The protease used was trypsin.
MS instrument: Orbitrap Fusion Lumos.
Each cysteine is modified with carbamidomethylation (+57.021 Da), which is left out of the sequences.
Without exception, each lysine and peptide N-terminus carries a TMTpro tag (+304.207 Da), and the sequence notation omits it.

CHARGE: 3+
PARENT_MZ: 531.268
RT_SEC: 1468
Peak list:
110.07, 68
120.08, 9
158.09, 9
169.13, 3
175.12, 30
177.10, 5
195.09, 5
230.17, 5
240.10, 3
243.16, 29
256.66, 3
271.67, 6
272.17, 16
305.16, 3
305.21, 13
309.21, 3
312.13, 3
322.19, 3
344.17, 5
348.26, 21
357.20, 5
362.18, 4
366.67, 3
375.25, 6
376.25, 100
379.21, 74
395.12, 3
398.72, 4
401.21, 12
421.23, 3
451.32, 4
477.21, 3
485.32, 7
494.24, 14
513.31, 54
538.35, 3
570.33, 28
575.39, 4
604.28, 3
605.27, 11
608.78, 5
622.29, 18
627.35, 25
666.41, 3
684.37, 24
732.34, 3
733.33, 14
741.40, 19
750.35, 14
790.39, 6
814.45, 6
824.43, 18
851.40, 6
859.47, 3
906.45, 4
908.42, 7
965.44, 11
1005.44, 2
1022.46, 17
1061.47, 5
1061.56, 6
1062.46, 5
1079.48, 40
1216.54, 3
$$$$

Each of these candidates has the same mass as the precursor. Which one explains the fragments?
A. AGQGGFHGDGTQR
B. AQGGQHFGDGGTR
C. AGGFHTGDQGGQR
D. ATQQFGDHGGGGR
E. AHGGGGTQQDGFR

E; AHGGGGTQQDGFR.

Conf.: confident
Annotation: 110.07 is immonium H, 120.08 is immonium F, 158.09 is y1-NH3, 175.12 is y1, 195.09 is int HG, 305.16 is y2-NH3, 305.21 is whole tag, 322.19 is y2, 348.26 is a1, 362.18 is y3-NH3, 366.67 is y6-H2O 2+, 376.25 is b1, 379.21 is y3, 477.21 is y4-NH3, 485.32 is a2, 494.24 is y4, 513.31 is b2, 570.33 is b3, 604.28 is y5-H2O, 605.27 is y5-NH3, 608.78 is y12 2+, 622.29 is y5, 627.35 is b4, 684.37 is b5, 732.34 is y6-H2O, 733.33 is y6-NH3, 741.40 is b6, 750.35 is y6, 824.43 is b7-H2O, 851.40 is y7, 908.42 is y8, 965.44 is y9, 1005.44 is y10-NH3, 1022.46 is y10, 1061.47 is y11-H2O, 1062.46 is y11-NH3, 1079.48 is y11, 1216.54 is y12